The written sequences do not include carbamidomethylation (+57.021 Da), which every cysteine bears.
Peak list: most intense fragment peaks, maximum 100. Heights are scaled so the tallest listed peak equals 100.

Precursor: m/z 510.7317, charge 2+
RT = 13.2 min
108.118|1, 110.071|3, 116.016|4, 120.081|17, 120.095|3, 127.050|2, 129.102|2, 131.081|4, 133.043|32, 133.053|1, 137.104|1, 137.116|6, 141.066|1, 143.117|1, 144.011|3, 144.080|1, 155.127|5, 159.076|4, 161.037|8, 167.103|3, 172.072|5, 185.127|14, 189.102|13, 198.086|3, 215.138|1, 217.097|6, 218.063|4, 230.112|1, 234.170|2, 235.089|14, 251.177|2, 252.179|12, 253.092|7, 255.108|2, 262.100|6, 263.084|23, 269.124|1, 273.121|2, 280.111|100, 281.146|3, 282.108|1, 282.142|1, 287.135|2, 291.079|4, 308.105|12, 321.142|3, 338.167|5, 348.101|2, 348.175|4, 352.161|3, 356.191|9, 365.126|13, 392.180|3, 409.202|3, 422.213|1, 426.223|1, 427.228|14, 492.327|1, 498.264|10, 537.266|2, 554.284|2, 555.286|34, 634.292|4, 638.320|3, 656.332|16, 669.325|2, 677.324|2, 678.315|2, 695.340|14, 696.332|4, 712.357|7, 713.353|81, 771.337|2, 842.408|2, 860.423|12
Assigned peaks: 185.13 -> y1 +R[+10.0083] | 356.19 -> y3 +GN | 427.23 -> y4 +A | 498.26 -> y5 +A | 555.29 -> y6 +G | 656.33 -> y7 +T | 713.35 -> y8 +G | 860.42 -> y9 +F | 308.11 -> b2 +CF | 365.13 -> b3 +G | 282.14 -> y2-NH3 | 638.32 -> y7-H2O | 695.34 -> y8-H2O | 696.33 -> y8-NH3 | 348.18 -> y8-H2O 2+ | 842.41 -> y9-H2O | 133.04 -> a1 | 280.11 -> a2 | 131.08 -> int GT-CO | 141.07 -> int GT-H2O | 159.08 -> int GT | 172.07 -> int GN | 230.11 -> int TGA | 287.14 -> int GTGA | 120.08 -> immonium F
First choice: CFGTGAAGNR[+10.0083] - 0.99
Mods: a heavy SILAC label on R10; Mass error: +0.6 ppm; Explained intensity: 67%; Backbone bonds with an ion: 8 of 9; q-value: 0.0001; Protein match: DNA-dependent protein kinase catalytic subunit (PRKDC, P78527); Protein's organism: Homo sapiens; Neutral mass: 1019.449 Da; Stretches of unproven order: G8-N9

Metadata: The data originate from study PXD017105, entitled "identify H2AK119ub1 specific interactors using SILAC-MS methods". Source organism: Homo sapiens. The sample: strain: HEK293T; material: nuclear extract pull-down; extract: mononucleosome pull-down, in-gel digest; bait: H2AK119ub1 mononucleosome and unmodified H2A mononucleosome mixed. Proteolysis: trypsin. MS/MS on Q Exactive, fragmentation by HCD.